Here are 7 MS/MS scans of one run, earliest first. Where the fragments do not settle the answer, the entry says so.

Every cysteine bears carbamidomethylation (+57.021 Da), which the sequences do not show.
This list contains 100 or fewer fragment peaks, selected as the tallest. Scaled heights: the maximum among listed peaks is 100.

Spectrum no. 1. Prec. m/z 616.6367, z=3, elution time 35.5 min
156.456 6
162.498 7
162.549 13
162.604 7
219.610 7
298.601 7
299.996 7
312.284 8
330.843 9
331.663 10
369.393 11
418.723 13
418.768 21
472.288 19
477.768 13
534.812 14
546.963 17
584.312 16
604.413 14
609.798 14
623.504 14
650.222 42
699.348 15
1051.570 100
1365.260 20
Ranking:
1) KLQMES[Phospho]PPPCKPLSR (confidence 75%)
Interpreted peaks: y4 472.288, y8++ 477.768, y10++ 609.798, b6-H3PO4 699.348, y9 1051.570

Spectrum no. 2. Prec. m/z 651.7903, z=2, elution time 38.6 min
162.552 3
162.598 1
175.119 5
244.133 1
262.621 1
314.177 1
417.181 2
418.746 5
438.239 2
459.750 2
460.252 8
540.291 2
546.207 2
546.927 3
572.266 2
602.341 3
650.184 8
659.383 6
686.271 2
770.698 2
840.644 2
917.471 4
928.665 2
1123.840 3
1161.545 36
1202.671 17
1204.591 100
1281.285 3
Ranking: unidentified

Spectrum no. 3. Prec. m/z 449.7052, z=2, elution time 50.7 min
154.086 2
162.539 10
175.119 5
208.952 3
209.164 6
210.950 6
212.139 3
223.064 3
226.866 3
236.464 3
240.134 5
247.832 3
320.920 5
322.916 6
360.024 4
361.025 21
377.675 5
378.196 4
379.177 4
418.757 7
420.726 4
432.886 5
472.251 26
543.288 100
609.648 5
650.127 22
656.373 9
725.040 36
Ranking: no confident match

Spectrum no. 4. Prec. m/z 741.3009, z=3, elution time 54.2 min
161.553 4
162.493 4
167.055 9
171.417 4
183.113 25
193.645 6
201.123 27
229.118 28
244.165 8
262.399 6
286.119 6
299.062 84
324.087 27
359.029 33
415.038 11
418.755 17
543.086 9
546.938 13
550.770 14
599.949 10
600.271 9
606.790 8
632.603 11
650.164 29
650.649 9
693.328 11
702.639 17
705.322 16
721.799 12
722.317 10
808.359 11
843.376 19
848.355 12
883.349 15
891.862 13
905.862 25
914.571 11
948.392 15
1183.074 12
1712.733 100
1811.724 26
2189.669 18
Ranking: no reliable match

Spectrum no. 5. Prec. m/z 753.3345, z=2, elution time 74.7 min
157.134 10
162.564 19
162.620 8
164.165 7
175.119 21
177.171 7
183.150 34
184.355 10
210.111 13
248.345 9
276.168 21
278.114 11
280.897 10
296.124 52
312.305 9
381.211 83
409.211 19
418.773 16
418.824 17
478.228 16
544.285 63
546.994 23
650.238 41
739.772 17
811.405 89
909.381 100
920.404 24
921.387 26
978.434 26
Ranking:
1) [Gln->pyro-Glu]-QSPISTPTS[Phospho]PGNTR (confidence 85%)
2) [Gln->pyro-Glu]-QSPISTPT[Phospho]SPGNTR (confidence 5%)
Localization is not certain.
Interpreted peaks (top candidate): y1 175.119, y2 276.168, b3-H2O 278.114, b3 296.124, a4 381.211, b4 409.211, b5-H2O 478.228, y5 544.285, y8-H3PO4 811.405, y8 909.381

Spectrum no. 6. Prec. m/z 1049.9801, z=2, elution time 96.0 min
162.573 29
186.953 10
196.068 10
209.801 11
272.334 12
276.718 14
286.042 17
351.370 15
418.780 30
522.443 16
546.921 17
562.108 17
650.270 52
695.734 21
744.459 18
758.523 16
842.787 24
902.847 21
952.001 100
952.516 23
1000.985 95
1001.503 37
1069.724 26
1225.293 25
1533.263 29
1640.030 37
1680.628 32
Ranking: no peptide assigned

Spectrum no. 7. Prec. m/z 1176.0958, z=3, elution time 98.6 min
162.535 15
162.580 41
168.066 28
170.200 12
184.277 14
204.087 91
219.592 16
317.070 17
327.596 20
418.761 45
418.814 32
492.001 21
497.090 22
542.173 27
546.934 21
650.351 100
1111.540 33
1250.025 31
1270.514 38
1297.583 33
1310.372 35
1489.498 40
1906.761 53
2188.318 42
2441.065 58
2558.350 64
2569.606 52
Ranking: unknown

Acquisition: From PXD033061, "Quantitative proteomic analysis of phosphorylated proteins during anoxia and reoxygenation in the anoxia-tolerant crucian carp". Organism of origin: Carassius carassius. Sample details: material: brain; extract: phosphopeptides (TiO2 enrichment). Protease: trypsin. The spectra were recorded on Q Exactive.